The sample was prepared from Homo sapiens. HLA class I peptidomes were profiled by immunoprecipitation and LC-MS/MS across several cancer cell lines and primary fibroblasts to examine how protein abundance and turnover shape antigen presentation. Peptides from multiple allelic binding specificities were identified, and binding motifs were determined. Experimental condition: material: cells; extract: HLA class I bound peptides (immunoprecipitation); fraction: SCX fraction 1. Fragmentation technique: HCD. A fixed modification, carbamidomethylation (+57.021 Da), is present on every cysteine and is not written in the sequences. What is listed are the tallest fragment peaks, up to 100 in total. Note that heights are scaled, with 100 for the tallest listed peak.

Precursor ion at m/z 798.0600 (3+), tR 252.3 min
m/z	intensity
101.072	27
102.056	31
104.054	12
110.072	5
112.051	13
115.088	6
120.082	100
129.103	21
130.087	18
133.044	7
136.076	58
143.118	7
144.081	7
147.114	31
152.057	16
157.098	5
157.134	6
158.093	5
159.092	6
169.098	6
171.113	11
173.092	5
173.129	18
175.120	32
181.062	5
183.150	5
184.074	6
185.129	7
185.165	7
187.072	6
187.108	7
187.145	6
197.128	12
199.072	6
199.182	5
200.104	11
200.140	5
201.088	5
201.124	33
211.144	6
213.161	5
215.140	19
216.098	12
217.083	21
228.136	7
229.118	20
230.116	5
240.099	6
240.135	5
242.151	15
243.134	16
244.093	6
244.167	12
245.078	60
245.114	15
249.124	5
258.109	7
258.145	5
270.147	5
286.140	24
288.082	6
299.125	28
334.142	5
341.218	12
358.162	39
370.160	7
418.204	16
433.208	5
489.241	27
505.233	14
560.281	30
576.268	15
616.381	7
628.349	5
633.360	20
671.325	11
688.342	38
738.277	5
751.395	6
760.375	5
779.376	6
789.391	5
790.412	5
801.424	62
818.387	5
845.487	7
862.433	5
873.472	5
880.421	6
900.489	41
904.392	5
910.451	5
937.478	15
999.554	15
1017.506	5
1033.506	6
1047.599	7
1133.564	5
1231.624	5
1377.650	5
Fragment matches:
* 175.120 = y1 +R
* 418.204 = y3 +NE
* 489.241 = y4 +A
* 560.281 = y5 +A
* 688.342 = y6 +Q
* 801.424 = y7 +L
* 900.489 = y8 +V
* 999.554 = y9 +V
* 1017.506 = y18++
* 245.078 = b2 +DE
* 358.162 = b3 +L
* 505.233 = b4 +F
* 576.268 = b5 +A
* 818.387 = b7 +LE
* 158.093 = y1-NH3
* 671.325 = y12-NH3++
* 217.083 = a2
* 341.218 = internal-VLQ
* 101.072 = imm. Q
* 102.056 = imm. E
* 120.082 = imm. F
* 133.044 = imm. C(cam)
Best match: DELFALEQSCAQVVLQAANER as its M+1 isotope [high, 90%]
PTMs: only the fixed ones | Intensity explained: 45% | Bonds covered: 13 of 20 | Taxon: Homo sapiens | Measured neutral mass: 2391.158 Da (M+1 peak)